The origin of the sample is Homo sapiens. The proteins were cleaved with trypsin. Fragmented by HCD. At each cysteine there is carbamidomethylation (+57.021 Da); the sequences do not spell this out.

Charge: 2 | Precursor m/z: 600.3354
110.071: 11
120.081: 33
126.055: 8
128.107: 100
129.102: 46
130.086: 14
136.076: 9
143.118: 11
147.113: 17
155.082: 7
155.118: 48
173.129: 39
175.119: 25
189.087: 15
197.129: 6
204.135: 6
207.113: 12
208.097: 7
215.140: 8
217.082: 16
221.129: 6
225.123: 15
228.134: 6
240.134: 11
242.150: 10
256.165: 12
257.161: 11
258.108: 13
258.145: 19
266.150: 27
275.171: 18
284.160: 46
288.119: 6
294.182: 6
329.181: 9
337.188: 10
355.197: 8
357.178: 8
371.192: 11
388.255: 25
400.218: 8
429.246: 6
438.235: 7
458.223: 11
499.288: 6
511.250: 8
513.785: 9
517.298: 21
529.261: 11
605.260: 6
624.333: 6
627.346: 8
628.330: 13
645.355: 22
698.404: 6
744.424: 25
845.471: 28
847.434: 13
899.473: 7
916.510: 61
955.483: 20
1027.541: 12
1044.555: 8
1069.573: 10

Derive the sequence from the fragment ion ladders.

Charge 2+ and m/z 600.3354 put the neutral mass of the precursor at 1198.656 Da.

y-ion ladder, read starting at the C-terminus, from H2O plus a proton (19.018):
y1 147.113: +128.095 = K
y2 275.171: +128.058 = Q
y3 388.255: +113.084 = L/I
y4 517.298: +129.043 = E
y5 645.355: +128.057 = Q
y6 744.424: +99.069 = V
y7 845.471: +101.047 = T
y8 916.510: +71.039 = A
Delta mass, final y ion to intact peptide (MH+): 283.15 = an open gap

b series, read from the N-terminus, starting from a proton (1.007):
b? 284.160: +283.153 = an open gap
b? 355.197: +71.037 = A

What the steps support is [gap 283.153]ATVQELQK; they leave the rest open. Each L may be isoleucine.

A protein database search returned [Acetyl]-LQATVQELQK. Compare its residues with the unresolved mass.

283.153 = [Acetyl]-LQ (calculated 283.153)
The whole peptide comes to 1198.656 Da, against 1198.656 measured.

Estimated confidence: near certain
Ions assigned:
128.107  a1
916.510  y8
129.102  y1-H2O
284.160  b2
845.471  y7
266.150  b2-H2O
388.255  y3
744.424  y6
645.355  y5
517.298  y4
258.145  y2-NH3
275.171  y2
147.113  y1
130.086  y1-NH3
258.108  internal QE
628.330  y5-NH3
1027.541  y9-NH3
256.165  a2
371.192  internal QEL
257.161  y2-H2O
458.223  internal TVQE
242.150  internal LQ
337.188  b3-H2O
513.785  y9-H2O 2+
329.181  internal TVQ
355.197  b3
400.218  internal QATV
627.346  y5-H2O
357.178  internal VQE
438.235  b4-H2O
499.288  y4-H2O
228.134  internal VQ